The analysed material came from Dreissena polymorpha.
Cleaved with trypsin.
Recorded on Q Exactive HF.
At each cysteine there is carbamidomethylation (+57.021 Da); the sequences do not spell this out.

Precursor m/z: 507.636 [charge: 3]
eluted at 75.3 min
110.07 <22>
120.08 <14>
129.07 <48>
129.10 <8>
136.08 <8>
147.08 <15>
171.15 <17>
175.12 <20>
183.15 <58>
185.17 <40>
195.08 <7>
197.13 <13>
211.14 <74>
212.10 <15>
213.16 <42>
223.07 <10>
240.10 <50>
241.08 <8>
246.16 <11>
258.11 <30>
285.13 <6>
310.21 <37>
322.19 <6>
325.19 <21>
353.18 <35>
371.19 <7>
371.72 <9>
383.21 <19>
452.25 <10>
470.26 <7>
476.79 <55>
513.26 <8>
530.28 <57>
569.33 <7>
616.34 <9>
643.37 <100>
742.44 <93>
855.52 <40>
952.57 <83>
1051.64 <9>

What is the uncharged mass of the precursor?
1519.886 Da, i.e. (m/z − 1.00728) × 3.

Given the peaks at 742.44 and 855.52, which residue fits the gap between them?
They sit 113.08 apart, and that matches leucine or isoleucine (L/I) (residue mass 113.08).

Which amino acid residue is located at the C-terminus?
R = arginine.

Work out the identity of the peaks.
643.37	y5
742.44	y6
952.57	y8
211.14	internal-PL
183.15	internal-PL-28
530.28	y4
476.79	y8(2+)
240.10	b2-18
213.16	internal-IV
185.17	internal-IV-28
855.52	y7
310.21	internal-VPL
353.18	b3-18
258.11	b2
110.07	immonium H
175.12	y1
383.21	y3
120.08	immonium F
197.13	internal-VP
246.16	y2
452.25	b4-18
1051.64	y9
371.72	y6(2+)
241.08	b2-17
513.26	y4-17
569.33	b5
470.26	b4
371.19	b3
322.19	y5(2+)
285.13	internal-FH

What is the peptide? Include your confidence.
EQIVVPLVIFHAR
Assignment confidence: 99%

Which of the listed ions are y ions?
y1, y2, y3, y4, y5, y6, y7, y8 and y9.

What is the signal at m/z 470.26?
Identity of m/z 470.26: b4 - the first 4 residues (EQIV), charge 1+.